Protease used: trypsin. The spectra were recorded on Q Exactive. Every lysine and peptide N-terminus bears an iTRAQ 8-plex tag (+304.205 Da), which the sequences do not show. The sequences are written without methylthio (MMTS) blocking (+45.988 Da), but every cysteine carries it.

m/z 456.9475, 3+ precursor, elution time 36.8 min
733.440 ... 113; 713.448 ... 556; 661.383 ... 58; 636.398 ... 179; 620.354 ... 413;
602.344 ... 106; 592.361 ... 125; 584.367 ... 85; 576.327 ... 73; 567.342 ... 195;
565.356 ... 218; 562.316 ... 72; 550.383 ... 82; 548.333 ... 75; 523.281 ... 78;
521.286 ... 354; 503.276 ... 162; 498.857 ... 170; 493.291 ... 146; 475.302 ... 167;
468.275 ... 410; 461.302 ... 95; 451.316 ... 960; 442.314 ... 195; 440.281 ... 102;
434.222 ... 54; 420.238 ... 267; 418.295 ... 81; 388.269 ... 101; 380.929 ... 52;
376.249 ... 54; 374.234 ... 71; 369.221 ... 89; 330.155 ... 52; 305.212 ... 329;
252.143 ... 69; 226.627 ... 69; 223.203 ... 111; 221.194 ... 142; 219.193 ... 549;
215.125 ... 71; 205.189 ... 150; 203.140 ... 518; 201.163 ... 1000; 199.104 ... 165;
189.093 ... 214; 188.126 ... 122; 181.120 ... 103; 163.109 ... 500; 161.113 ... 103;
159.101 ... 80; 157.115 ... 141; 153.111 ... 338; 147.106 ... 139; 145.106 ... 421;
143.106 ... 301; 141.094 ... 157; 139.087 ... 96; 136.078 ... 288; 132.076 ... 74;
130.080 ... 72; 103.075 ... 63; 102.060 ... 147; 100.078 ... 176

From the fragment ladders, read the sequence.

Precursor: m/z 456.9475; charge: 3+; neutral mass: 1367.821 Da.

y ladder from the C-terminus, baseline water + proton = 19.018:
y1 451.316: +432.298 = K(+304.21)
y2 565.356: +114.040 = N
y3 636.398: +71.042 = A
The gap from the last y ion to the whole peptide (MH+) is 732.43, which corresponds to a stretch that the mass alone does not identify

The b ions, taken from the N-terminus, build up from a proton (1.007):
b1 420.238: +419.231 = D with the terminal +304.21
b2 521.286: +101.048 = T
b3 620.354: +99.068 = V
b4 733.440: +113.086 = L/I
Last b ion to MH+ minus water: 617.38 = a stretch that the mass alone does not identify

The matching peptide is DTVLANK; 1367.823 Da is its calculated mass. The masses do not tell L from I, so that choice is not read from the ladders.

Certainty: 0.99
Annotated peaks: 451.32 -> y1; 620.35 -> b3; 521.29 -> b2; 305.21 -> whole tag; 420.24 -> b1; 565.36 -> y2; 636.40 -> y3; 475.30 -> y6++; 503.28 -> b2-H2O; 493.29 -> a2; 592.36 -> a3; 733.44 -> b4; 602.34 -> b3-H2O; 548.33 -> y2-NH3